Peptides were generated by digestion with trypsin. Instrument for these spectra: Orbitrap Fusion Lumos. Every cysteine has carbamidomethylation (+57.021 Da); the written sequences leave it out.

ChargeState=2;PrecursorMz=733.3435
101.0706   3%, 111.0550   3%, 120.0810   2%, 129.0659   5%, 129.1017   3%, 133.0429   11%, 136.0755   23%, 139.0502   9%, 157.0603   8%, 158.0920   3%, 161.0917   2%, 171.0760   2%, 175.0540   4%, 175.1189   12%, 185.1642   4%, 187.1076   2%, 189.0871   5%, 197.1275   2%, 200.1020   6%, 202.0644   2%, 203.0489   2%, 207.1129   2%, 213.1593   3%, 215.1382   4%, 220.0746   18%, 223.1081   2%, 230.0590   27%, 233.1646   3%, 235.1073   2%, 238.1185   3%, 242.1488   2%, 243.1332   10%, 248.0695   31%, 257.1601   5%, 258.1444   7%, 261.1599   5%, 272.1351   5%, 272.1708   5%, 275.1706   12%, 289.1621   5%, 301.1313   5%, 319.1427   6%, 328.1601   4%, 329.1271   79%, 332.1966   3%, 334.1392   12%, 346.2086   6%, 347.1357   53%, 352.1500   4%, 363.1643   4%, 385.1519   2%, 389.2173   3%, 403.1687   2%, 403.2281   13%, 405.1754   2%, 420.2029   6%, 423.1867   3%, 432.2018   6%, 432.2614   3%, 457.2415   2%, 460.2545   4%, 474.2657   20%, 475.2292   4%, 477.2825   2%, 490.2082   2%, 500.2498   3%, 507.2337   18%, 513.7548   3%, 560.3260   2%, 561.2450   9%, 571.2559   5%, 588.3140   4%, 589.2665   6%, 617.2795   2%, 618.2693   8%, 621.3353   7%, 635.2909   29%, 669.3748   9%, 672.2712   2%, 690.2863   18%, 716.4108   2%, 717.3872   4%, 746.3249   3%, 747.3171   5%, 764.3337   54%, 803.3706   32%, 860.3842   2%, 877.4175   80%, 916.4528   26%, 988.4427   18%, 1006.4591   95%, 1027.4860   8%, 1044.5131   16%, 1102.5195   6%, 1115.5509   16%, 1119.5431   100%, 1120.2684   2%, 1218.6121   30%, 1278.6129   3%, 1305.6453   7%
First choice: CSVLEIEQSMNR [99%]
PTMs: only the fixed ones | Chemical formula: C58H100N18O22S2 | Precursor error: +1.6 ppm | Bond coverage: 11 of 11 | Order taken from the database: none
Peak labels: imm Q 101.0706 | a1 133.0429 | y1-NH3 158.0920 | y1 175.1189 | int VL-CO 185.1642 | int SV 187.1076 | int VL 213.1593 | int LE-CO 215.1382 | a2 220.0746 | b2-H2O 230.0590 | int LE 243.1332 | b2 248.0695 | y2-NH3 272.1351 | y2 289.1621 | a3 319.1427 | b3-H2O 329.1271 | b3 347.1357 | y3 420.2029 | y4-NH3 490.2082 | y4 507.2337 | b5-H2O 571.2559 | b5 589.2665 | y5-H2O 617.2795 | y5-NH3 618.2693 | y5 635.2909 | y6-H2O 746.3249 | y6 764.3337 | y7-NH3 860.3842 | y7 877.4175 | y8-H2O 988.4427 | y8 1006.4591 | y9-NH3 1102.5195 | y9 1119.5431 | y10 1218.6121 | y11 1305.6453